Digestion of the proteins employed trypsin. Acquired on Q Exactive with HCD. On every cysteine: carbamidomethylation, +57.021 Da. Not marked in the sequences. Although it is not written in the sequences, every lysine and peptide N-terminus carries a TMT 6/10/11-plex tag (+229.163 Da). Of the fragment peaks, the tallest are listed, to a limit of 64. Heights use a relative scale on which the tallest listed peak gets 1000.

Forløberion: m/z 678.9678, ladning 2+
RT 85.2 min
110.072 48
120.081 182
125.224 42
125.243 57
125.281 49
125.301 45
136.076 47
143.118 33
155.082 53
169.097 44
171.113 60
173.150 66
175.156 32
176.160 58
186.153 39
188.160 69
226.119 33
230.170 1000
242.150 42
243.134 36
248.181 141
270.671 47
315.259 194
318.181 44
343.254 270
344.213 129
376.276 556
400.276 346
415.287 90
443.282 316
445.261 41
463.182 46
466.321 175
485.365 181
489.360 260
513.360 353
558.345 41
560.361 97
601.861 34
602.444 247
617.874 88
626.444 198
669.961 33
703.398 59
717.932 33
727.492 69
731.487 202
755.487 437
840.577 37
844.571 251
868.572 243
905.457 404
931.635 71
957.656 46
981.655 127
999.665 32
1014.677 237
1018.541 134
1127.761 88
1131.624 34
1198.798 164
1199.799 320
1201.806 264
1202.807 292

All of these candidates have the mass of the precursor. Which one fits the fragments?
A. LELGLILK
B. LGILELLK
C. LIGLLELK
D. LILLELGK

Answer: B
Matched fragment ions of the b and y series: 8 for A, 14 for B, 10 for C and 4 for D.

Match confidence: firm, 99%
Explained peaks: int(GI-CO) = 143.118; int(GI) = 171.113; whole tag = 230.170; int(LE) = 243.134; a1 = 315.259; b1 = 343.254; y1 = 376.276; b2 = 400.276; a3 = 485.365; y2 = 489.360; b3 = 513.360; y3 = 602.444; b4 = 626.444; parent-H2O++ = 669.961; a5 = 727.492; y4 = 731.487; b5 = 755.487; a6 = 840.577; y5 = 844.571; b6 = 868.572; y6 = 957.656; b7 = 981.655; y7 = 1014.677